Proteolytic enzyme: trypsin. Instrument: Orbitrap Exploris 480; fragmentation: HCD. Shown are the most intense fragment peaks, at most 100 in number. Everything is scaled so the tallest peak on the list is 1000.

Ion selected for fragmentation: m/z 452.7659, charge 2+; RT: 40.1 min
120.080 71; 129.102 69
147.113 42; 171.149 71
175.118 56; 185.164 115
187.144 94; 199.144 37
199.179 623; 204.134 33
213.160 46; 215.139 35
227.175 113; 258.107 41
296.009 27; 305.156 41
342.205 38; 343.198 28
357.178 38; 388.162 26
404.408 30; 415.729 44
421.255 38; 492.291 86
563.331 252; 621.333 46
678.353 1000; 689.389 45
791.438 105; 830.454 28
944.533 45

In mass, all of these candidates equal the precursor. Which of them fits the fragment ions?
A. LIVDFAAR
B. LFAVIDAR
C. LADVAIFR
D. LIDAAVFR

Choose D, LIDAAVFR. Matched b and y fragment ions: 4 for A, 2 for B, 2 for C and 8 for D.

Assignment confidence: 0.99
Peak annotations: imm F at 120.080; y1 at 175.118; a2 at 199.179; b2 at 227.175; DAA internal at 258.107; y2-NH3 at 305.156; b3 at 342.205; DAAV internal at 357.178; y3 at 421.255; y4 at 492.291; y5 at 563.331; y6 at 678.353; y7 at 791.438